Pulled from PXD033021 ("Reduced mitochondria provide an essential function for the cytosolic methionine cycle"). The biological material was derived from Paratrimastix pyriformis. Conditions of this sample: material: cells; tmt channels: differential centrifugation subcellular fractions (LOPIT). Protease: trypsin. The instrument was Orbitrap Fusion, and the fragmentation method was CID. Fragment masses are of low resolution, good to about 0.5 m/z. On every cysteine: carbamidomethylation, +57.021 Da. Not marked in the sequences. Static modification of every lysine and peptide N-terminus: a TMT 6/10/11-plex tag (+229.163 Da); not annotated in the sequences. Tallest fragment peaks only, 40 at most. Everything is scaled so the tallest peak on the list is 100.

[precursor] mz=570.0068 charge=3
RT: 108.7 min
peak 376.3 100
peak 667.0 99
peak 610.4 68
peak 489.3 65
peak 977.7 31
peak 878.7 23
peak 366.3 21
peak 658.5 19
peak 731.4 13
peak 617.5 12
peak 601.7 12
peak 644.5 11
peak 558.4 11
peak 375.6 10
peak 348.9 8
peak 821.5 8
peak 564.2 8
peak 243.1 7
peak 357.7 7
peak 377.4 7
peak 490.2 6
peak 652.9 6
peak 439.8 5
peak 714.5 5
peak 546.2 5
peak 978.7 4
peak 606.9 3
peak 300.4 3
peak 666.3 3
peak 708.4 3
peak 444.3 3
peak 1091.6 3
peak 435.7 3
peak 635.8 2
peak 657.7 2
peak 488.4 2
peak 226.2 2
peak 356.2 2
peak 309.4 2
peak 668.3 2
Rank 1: LYSDLGVNQIK (prob. 0.99)
Modified residues: only the fixed ones; Molecular formula: C72[13C]8H132N16[15N]2O22; Calculated monoisotopic mass: 1706.9973 Da; Intensity explained: 83%; Cleavages seen: 8 of 10; Species: Paratrimastix pyriformis
Ions assigned: 309.4 (y3++), 366.3 (y4++), 376.3 (y1), 377.4 (y1 isotope), 439.8 (b6++), 444.3 (y6++), 488.4 (b2-H2O), 489.3 (y2 or b7++), 558.4 (y8++), 564.2 (precursor-H2O+++), 601.7 (b9-H2O++ or y9++), 610.4 (b9++), 617.5 (y3), 667.0 (b10++), 708.4 (b4), 714.5 (y4-NH3), 731.4 (y4), 821.5 (b5), 878.7 (b6), 977.7 (b7), 978.7 (b7 isotope), 1091.6 (b8)